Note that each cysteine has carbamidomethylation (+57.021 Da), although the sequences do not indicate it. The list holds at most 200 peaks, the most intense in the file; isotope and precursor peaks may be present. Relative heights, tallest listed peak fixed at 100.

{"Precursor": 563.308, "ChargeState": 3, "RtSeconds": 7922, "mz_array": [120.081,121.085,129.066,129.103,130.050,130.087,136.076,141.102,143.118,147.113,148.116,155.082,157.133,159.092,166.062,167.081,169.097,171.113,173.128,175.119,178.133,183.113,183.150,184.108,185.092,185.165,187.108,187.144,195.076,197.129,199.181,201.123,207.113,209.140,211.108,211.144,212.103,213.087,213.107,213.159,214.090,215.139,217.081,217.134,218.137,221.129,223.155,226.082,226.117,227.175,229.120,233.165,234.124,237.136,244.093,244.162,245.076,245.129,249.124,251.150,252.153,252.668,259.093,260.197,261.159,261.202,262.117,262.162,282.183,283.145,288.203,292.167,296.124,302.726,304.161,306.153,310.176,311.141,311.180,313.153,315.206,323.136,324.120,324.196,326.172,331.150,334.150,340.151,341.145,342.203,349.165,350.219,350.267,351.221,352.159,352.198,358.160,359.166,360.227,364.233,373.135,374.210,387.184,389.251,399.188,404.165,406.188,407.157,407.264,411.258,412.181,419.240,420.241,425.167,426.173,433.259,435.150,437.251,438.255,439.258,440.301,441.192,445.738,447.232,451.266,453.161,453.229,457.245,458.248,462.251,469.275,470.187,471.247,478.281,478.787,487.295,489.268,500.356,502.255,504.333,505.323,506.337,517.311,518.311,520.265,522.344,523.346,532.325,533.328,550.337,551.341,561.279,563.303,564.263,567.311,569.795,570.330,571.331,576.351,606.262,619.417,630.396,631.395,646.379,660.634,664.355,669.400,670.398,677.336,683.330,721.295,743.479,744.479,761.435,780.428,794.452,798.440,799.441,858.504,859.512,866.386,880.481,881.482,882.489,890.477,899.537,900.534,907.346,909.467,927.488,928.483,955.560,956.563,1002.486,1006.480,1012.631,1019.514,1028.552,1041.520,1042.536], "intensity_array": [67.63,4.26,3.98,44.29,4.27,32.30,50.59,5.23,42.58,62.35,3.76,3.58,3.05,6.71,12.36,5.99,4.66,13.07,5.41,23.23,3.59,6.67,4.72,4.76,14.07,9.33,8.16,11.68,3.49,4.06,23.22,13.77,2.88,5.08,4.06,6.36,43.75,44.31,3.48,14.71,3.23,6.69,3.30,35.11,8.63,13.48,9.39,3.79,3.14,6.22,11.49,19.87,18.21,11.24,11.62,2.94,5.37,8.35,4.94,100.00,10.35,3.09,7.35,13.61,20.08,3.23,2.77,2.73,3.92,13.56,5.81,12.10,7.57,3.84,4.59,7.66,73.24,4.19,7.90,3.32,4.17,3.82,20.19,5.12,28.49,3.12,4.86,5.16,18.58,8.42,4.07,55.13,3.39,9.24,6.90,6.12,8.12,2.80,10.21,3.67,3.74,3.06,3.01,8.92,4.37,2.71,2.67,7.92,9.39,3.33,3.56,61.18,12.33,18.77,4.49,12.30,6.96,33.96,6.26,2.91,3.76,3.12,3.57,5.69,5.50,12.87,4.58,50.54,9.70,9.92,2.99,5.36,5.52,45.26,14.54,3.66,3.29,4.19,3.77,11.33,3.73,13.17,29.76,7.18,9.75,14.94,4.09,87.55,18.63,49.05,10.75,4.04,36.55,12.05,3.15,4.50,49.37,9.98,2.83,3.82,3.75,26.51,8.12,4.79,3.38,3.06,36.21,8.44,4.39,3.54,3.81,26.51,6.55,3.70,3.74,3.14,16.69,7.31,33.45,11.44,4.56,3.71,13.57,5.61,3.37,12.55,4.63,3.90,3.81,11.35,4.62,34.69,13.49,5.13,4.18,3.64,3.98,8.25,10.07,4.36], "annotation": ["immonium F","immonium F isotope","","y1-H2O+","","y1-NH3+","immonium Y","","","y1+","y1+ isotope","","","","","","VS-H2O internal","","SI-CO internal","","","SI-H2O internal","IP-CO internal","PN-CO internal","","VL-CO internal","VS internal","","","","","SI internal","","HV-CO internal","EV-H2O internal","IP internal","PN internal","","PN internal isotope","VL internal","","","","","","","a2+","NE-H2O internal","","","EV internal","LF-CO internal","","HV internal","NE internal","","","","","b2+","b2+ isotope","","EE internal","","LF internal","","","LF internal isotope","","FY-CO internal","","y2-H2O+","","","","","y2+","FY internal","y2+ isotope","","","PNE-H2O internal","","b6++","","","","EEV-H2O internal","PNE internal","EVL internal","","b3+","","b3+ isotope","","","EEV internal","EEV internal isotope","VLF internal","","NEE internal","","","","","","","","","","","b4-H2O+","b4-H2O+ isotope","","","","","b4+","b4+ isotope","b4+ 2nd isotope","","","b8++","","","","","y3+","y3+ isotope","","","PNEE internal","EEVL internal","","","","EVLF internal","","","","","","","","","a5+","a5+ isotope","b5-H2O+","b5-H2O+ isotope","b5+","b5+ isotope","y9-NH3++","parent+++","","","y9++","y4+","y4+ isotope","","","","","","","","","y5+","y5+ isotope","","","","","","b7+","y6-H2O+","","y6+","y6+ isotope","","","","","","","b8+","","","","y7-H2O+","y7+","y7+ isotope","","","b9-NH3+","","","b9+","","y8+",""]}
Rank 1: LHVSIPNEEVLFYK
Reliability: 99%
Modified residues: none
Formula: C80H122N18O22
Monoisotopic mass: 1686.8981 Da
Bonds covered: 12 of 13
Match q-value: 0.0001
Protein match: Bromo domain-containing protein (pbrm-1, G5EEY5)
Position in protein: 1353-1366
Species: Caenorhabditis elegans
Residues the ladder does not order: L1-H2

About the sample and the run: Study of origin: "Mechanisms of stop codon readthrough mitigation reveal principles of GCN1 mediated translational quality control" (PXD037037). Organisms in this study: Caenorhabditis elegans and Homo sapiens. Protease: trypsin. How were the spectra acquired? On Q Exactive HF, using HCD.